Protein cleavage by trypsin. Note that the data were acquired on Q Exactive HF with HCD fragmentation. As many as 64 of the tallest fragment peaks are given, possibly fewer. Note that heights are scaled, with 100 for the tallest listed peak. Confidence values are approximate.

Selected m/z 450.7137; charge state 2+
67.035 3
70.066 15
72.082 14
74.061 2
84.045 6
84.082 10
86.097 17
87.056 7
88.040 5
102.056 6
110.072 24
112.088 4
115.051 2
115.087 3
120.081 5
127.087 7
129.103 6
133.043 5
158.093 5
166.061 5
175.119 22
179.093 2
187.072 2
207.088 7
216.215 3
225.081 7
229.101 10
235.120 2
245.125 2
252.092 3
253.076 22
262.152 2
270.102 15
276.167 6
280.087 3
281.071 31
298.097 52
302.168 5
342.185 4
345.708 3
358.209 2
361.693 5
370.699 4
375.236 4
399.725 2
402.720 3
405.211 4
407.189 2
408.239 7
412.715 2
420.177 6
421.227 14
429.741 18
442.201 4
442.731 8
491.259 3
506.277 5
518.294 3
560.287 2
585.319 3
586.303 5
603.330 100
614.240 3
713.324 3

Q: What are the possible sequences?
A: C[Carbamidomethyl]HPMISR
ID confidence: 99%

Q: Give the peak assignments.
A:
70.066 → immonium P
86.097 → immonium L/I
110.072 → immonium H
112.088 → immonium R-NH3
133.043 → a1
158.093 → y1-NH3
175.119 → y1
229.101 → int. PM
235.120 → int. HP
245.125 → y2-NH3
262.152 → y2
270.102 → a2
280.087 → b2-H2O
298.097 → b2
302.168 → y5^2+
342.185 → int. PMI
358.209 → y3-NH3
361.693 → y6-H2O^2+
370.699 → y6^2+
375.236 → y3
442.201 → precursor-NH3^2+
506.277 → y4
585.319 → y5-H2O
586.303 → y5-NH3
603.330 → y5

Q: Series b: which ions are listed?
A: b2.

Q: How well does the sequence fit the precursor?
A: A theoretical m/z of 450.7126 puts the error at +2.5 ppm.

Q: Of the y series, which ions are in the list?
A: y1, y2, y3, y4, y5 and y6.